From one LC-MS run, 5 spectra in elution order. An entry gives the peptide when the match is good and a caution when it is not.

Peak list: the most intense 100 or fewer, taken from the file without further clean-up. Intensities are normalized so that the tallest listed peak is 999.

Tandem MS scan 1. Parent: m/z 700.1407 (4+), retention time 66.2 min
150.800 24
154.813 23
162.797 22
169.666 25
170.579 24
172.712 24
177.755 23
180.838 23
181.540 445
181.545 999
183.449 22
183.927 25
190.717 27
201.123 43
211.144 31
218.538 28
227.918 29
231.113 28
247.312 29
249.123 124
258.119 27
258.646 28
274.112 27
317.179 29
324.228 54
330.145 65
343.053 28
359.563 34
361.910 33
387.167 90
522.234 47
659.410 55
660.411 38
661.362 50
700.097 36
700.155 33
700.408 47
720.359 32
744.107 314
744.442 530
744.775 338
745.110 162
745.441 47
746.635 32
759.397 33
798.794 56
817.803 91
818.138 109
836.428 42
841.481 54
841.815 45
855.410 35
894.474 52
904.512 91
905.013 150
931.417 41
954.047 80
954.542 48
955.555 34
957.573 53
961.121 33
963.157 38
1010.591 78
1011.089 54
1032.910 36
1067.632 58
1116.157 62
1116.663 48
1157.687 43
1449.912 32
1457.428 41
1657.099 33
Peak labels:
y6 659.410
y9 +NAI 957.573
y11 +SL 1157.687
y16(2+) 904.512
y17(2+) +V 954.047
y18(2+) +L 1010.591
y20(3+) +PL 744.107
y2-NH3 201.123
b3-H2O 330.145
b4-H2O 387.167
a2 249.123
internal PLL 324.228
y6 iso1 660.411
y20(3+) iso1 744.442
y20(3+) iso2 744.775
y20(3+) iso3 745.110
y16(2+) iso1 905.013
y17(2+) iso1 954.542
y18(2+) iso1 1011.089
Proposed sequence: EFAGYPLLVPRPYHSLNAITVLQAK
Assignment confidence: 0.90
Calculated mass: 2796.5327 Da | Bond coverage: 7 of 24 | From protein: Protein phosphatase 1 regulatory subunit 29 (ELFN2, Q5R3F8) | Protein's organism: Homo sapiens | Residues the ladder does not order: E1-Y5, P6-L7, P10-H14, S15-L16, N17-I19, T20-K25

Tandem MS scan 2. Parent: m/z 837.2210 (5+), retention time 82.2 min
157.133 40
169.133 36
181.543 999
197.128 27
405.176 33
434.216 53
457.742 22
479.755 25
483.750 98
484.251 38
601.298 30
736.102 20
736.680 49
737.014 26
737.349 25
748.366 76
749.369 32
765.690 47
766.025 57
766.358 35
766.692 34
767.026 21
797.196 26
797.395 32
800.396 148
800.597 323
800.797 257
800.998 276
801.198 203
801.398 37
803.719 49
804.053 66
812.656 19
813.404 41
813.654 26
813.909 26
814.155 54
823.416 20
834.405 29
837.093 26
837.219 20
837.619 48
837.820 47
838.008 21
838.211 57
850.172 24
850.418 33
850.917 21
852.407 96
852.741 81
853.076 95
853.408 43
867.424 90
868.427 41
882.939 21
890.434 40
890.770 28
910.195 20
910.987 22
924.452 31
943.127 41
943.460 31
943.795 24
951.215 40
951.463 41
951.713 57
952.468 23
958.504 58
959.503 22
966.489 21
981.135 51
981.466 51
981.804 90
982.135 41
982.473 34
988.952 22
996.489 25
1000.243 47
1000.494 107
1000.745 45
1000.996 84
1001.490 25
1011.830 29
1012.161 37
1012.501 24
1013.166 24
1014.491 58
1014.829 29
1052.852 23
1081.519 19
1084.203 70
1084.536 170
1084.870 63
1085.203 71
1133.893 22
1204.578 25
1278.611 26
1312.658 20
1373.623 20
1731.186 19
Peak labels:
y7 867.424
y7(2+) 434.216
y8 +V 966.489
y8(2+) 483.750
y9 +D 1081.519
y11 +EY 1373.623
y18(3+) 736.680
y19(3+) +S 765.690
y20(2+) +L 1204.578
y21(3+) +F 852.407
y25(3+) 981.135
y28(3+) +PLV 1084.203
y34(5+) 800.396
a2 157.133
precursor(5+) 837.219
y8(2+) iso1 484.251
y18(3+) iso1 737.014
y18(3+) iso2 737.349
y19(3+) iso1 766.025
y19(3+) iso2 766.358
y19(3+) iso3 766.692
y34(5+) iso1 800.597
y34(5+) iso2 800.797
y34(5+) iso3 800.998
y21(3+) iso1 852.741
y21(3+) iso2 853.076
y21(3+) iso3 853.408
y7 iso1 868.427
y25(3+) iso1 981.466
y25(3+) iso2 981.804
y25(3+) iso3 982.135
y28(3+) iso1 1084.536
y28(3+) iso2 1084.870
y28(3+) iso3 1085.203
Proposed sequence: ALPVFEQFPLVDGTLFLSPSRHDEIEYDVPC(+57.02)HLQGR
Assignment confidence: 0.90
Calculated mass: 4181.0681 Da | Bond coverage: 11 of 35 | From protein: Headcase protein homolog (HECA, Q9UBI9) | Protein's organism: Homo sapiens | Residues the ladder does not order: A1-L2, P3-F8, P9-V11, D12-L15, P19-I25, E26-Y27, P30-R36

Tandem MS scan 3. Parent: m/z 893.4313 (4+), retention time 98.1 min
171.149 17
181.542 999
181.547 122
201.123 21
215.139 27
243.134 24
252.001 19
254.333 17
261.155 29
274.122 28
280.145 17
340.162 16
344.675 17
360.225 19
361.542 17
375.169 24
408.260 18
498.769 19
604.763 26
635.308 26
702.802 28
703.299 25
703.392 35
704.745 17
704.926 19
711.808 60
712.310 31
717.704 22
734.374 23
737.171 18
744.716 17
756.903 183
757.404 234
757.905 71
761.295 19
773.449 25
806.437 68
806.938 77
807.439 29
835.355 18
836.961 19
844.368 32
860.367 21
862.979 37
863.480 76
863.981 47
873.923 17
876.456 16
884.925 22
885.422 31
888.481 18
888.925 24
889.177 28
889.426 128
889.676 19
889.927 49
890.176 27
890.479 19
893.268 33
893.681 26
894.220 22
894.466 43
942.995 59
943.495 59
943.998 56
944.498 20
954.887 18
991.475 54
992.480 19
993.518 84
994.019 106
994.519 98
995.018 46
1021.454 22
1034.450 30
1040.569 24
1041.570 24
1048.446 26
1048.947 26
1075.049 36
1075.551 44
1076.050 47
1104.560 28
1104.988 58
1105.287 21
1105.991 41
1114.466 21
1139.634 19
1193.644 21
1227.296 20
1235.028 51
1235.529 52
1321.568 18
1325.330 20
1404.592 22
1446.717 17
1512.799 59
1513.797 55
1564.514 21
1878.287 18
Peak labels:
y6 703.392
y9 +HSI 1040.569
y10 +V 1139.634
y13 +PEF 1512.799
y13(2+) 756.903
y14(2+) +V 806.437
y15(2+) +L 862.979
y16(2+) +C(+57.02) 942.995
y17(2+) +T 993.518
y18(2+) +Y 1075.049
b8 1021.454
b11 +ADN 1321.568
b12(2+) +T 711.808
b12-H2O 1404.592
b12-H2O(2+) 702.802
b14-NH3(2+) 835.355
a2 171.149
precursor-H2O(4+) 888.925
precursor-NH3(4+) 889.177
internal TC(+57.02)L 375.169
b12-H2O(2+) iso1 703.299
b12(2+) iso1 712.310
y13(2+) iso1 757.404
y13(2+) iso2 757.905
y14(2+) iso1 806.938
y14(2+) iso2 807.439
y16(2+) iso1 943.495
y16(2+) iso2 943.998
y16(2+) iso3 944.498
y17(2+) iso1 994.019
y17(2+) iso2 994.519
y17(2+) iso3 995.018
y9 iso1 1041.570
y18(2+) iso1 1075.551
y18(2+) iso2 1076.050
y13 iso1 1513.797
Proposed sequence: VVAYHYC(+57.02)QADNTYTC(+57.02)LVPEFVHSIAALLC(+57.02)R
Assignment confidence: 0.90
Calculated mass: 3569.6894 Da | Bond coverage: 11 of 29 | From protein: Protein TANC1 (TANC1, Q9C0D5) | Protein's organism: Homo sapiens | Residues the ladder does not order: V1-Q8, A9-N11, P18-F20, H22-I24, A25-R30

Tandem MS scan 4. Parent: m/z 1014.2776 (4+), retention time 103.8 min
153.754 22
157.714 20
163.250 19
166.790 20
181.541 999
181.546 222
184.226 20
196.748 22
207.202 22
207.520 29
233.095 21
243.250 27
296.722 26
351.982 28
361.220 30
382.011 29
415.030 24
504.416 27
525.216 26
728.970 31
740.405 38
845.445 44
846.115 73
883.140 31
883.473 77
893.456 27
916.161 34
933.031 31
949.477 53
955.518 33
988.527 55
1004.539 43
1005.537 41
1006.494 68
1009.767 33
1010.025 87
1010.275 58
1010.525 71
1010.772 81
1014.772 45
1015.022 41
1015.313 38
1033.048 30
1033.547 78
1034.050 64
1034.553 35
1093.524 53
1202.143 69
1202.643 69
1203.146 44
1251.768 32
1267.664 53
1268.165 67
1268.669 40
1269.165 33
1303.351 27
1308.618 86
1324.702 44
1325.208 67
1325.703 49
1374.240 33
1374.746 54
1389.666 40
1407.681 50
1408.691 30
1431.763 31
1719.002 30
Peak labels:
y3 +SVR 361.220
y9 949.477
y10 +G 1006.494
y11 +S 1093.524
y13 +NT 1308.618
y14 +V 1407.681
b7 740.405
b18(2+) 1004.539
b19(2+) +G 1033.048
b22(2+) +PLQ 1202.143
b23(2+) +M 1267.664
b23(3+) 845.445
b24(3+) +I 883.140
b25(3+) +V 916.161
y14-H2O 1389.666
precursor-H2O(4+) 1009.767
precursor-NH3(4+) 1010.025
b24(3+) iso1 883.473
precursor-NH3(4+) iso1 1010.275
precursor-NH3(4+) iso2 1010.525
precursor-NH3(4+) iso3 1010.772
b22(2+) iso1 1202.643
b22(2+) iso2 1203.146
b23(2+) iso1 1268.165
b23(2+) iso2 1268.669
b23(2+) iso3 1269.165
y14 iso1 1408.691
Proposed sequence: LRGNIADPSSPELLHFLFGPLQMIVNTSGGPEFASSVR
Assignment confidence: 0.90
Calculated mass: 4053.0782 Da | Bond coverage: 11 of 37 | From protein: Epidermal growth factor receptor kinase substrate 8-like protein 1 (EPS8L1, Q8TE68) | Protein's organism: Homo sapiens | Residues the ladder does not order: L1-D7, P8-F18, P20-Q22, N26-T27, G30-S35, S36-R38

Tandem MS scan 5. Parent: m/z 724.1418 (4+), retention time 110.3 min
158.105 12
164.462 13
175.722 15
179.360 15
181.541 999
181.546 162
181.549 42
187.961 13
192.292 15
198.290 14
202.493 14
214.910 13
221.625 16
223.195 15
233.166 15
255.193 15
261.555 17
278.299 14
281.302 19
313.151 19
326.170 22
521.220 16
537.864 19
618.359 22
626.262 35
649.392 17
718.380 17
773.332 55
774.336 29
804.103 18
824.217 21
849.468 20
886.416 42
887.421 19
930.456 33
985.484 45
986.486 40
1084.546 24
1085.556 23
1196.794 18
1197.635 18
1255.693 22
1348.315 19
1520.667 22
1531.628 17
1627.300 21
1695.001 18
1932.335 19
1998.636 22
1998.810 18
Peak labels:
y5 626.262
y6 +F 773.332
y7 +I 886.416
y8 +V 985.484
y9 +V 1084.546
y10 +L 1197.635
b4-H2O 313.151
y6 iso1 774.336
y7 iso1 887.421
y8 iso1 986.486
y9 iso1 1085.556
Proposed sequence: AASTPLLPEVEAYLQLLVVIFMM(+15.99)NSK
Assignment confidence: 0.30
Not ruled out: AASTPLLPEVEAYLQLLVVIFM(+15.99)MNSK 0.25

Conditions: organism=Homo sapiens. SDA in situ photo-crosslinking, streptavidin pulldown of RPN11-tagged proteasomes, TEV elution, digestion, peptide SEC then SCX fractionation, Orbitrap Eclipse with FAIMS and BoxCar acquisition. Recorded for this sample: strain: HCT116; material: cells; genotype: RPN11 biotin-TEV tagged knock-in; treatment: in situ SDA UV crosslinking. The proteins underwent trypsin digestion. The data come from Orbitrap Eclipse.